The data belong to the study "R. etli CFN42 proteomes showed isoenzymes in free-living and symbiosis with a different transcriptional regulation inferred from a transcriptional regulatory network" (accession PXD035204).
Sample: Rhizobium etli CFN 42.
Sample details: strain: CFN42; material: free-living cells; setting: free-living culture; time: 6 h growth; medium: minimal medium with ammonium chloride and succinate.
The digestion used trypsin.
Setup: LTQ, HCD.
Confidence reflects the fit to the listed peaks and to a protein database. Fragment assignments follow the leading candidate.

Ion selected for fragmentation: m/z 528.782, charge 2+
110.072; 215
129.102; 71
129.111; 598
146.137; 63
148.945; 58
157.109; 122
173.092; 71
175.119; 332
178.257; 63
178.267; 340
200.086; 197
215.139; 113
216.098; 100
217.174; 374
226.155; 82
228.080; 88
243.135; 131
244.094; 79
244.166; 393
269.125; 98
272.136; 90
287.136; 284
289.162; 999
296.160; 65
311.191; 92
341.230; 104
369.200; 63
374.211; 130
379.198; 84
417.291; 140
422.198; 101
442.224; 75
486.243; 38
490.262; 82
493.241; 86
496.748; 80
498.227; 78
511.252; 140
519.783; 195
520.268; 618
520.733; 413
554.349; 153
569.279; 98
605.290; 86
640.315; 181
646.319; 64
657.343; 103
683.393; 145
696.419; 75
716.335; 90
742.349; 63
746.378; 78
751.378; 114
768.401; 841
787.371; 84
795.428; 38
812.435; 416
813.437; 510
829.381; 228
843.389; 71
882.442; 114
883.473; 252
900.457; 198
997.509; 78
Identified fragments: y1 +R = 175.119; y2 +N = 289.162; y6 = 716.335; y7 +A = 787.371; y8 +L = 900.457; b3 +RLA = 341.230; b7 = 768.401; b8 +N = 882.442; y1-H2O = 157.109; y2-NH3 = 272.136; b7-NH3 = 751.378; precursor-NH3²⁺ = 520.268
Ranking: {"RLAPTNDNR": 0.99}
PTMs: none; Molecular formula: C42H73N17O15; Cleavages seen: 5 of 8; Source protein: Multidrug-efflux transporter (RHE_CH02962, Q2K607); Position in protein: 9-17; Measured neutral mass: 1055.549 Da